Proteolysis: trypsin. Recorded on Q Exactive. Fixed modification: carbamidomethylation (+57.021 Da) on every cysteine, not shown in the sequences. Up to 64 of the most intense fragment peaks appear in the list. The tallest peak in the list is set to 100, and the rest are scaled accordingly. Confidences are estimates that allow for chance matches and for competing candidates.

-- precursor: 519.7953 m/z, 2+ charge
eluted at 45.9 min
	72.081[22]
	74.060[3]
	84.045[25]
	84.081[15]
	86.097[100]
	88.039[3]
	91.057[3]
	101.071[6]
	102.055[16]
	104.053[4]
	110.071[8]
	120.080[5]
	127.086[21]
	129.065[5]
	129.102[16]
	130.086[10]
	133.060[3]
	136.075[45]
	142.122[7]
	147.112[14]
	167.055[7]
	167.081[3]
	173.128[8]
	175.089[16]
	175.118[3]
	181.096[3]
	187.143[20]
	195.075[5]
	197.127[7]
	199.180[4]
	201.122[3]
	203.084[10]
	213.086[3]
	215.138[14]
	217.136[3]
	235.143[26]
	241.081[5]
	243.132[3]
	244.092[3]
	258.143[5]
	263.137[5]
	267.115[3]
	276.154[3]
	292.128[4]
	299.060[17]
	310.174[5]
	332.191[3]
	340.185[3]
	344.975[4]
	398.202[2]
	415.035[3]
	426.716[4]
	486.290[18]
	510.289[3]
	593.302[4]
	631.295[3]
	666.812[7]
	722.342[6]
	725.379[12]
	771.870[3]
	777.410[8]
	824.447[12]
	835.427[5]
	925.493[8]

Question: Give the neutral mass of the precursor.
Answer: With 1.00728 as the proton mass, (m/z − 1.00728) × 2 = 1037.576 Da.

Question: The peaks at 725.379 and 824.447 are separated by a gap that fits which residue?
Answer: For a gap of 99.068, the match is valine (V), with residue mass 99.068.

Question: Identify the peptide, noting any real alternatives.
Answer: ITVSQSIYK 0.99

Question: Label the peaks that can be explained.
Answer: 72.081 Imm-V; 74.060 Imm-T; 84.045 Imm-Q-NH3; 84.081 Imm-K-NH3; 86.097 Imm-L/I; 101.071 Imm-Q; 129.102 y1-H2O; 130.086 y1-NH3; 136.075 Imm-Y; 147.112 y1; 173.128 internal-TV-CO; 187.143 a2; 197.127 b2-H2O; 201.122 internal-TV; 215.138 b2; 310.174 y2; 510.289 y4; 725.379 y6; 824.447 y7; 925.493 y8